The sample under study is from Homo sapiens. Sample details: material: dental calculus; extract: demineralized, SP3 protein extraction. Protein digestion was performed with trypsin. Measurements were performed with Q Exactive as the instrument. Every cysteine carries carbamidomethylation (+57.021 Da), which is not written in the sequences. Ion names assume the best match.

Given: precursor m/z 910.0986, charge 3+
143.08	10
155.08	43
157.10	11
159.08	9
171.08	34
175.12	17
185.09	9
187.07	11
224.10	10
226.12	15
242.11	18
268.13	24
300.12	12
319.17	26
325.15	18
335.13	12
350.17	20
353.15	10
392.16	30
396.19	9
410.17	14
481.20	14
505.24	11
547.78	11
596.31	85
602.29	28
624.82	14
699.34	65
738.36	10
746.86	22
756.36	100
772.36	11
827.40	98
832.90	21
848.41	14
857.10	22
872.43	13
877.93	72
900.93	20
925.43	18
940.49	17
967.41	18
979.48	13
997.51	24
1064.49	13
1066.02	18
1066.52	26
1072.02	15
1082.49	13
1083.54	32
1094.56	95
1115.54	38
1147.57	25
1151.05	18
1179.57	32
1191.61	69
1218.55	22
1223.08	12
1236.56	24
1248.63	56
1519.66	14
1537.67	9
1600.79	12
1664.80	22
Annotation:
143.08 int(GP[+15.9949]-28)
155.08 int(GP)
157.10 int(PS-28)
159.08 a2
171.08 int(GP[+15.9949])
175.12 y1
185.09 int(PS)
187.07 b2
224.10 int(GPS-18)
226.12 int(AGP)
242.11 int(GPS)
268.13 int(PGP[+15.9949])
319.17 y3
350.17 y7(2+)
353.15 b4-18
410.17 b5-18
481.20 b6-18
505.24 y5
547.78 y12(2+)
596.31 y13(2+)
602.29 y6
624.82 y14(2+)
699.34 y7
738.36 y8-18
746.86 y16(2+)
756.36 y8
827.40 y9
872.43 y19(2+)
940.49 y10
967.41 b11-18
997.51 y11
1072.02 y23(2+)
1082.49 b12
1094.56 y12
1115.54 y24(2+)
1151.05 y25(2+)
1179.57 y26(2+)
1191.61 y13
1218.55 b14-18
1223.08 y27(2+)
1236.56 b14
1248.63 y14
1519.66 b17-18
1537.67 b17
Top hit: Q[+0.9840]GPSGASGERGPPGP[+15.9949]MGPPGLAGPPGESGR 65% / Q[+0.9840]GPSGASGERGPPGPM[+15.9949]GPPGLAGPPGESGR 35%
Positional isomers that this scan does not fully resolve.
Source protein: Collagen alpha-1(I) chain (COL1A1, P02452) | Organism: Homo sapiens | Precursor neutral mass: 2727.274 Da